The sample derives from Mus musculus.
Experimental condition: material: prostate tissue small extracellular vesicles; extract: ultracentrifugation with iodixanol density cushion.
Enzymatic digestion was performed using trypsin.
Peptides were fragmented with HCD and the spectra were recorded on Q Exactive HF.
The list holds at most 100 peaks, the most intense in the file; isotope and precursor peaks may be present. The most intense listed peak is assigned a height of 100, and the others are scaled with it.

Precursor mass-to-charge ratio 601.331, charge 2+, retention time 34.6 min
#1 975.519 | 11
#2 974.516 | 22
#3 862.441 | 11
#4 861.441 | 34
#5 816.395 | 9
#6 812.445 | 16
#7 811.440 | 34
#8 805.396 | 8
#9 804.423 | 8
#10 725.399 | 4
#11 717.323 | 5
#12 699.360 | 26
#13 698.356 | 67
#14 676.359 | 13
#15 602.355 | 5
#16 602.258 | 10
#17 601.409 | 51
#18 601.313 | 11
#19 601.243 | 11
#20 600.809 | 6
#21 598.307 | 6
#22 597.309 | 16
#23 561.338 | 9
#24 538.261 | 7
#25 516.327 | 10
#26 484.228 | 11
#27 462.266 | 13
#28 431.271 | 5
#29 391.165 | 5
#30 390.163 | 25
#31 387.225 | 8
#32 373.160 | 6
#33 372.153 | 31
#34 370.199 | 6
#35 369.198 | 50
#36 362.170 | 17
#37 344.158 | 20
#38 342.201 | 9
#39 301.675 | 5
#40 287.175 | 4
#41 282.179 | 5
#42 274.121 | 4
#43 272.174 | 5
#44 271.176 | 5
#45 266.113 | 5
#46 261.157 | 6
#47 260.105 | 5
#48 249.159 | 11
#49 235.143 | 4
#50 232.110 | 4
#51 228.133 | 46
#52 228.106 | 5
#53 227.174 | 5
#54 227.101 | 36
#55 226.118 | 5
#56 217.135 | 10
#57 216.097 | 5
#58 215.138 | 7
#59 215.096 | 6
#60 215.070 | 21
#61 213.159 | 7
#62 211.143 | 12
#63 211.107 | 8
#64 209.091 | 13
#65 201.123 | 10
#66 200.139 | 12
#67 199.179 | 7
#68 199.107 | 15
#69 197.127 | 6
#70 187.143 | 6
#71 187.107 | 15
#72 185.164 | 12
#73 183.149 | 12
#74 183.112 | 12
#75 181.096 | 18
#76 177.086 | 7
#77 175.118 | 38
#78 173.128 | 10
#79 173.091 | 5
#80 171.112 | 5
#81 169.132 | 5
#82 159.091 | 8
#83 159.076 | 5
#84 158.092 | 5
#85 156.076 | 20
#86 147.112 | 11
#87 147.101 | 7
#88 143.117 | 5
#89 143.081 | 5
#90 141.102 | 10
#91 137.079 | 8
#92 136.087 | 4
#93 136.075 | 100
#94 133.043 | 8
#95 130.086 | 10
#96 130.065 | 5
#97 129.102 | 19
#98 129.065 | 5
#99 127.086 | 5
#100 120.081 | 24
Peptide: LNLGQDVSSLR (99%)
Mods: none
Elemental formula: C50H88N16O18
Calculated monoisotopic mass: 1200.6463 Da
Matched intensity: 18%
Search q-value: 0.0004
Protein's organism: Mus musculus
Neutral mass: 1200.647 Da
Stretches of unproven order: L1-N2, S8-L10
Fragment annotation:
  175.118 y1
  462.266 y4
  561.338 y5
  676.359 y6
  804.423 y7
  861.441 y8
  974.516 y9
  228.133 b2
  158.092 y1-NH3
  271.176 y2-NH3
  211.107 b2-NH3
  200.139 a2
  862.441 y8 iso1
  975.519 y9 iso1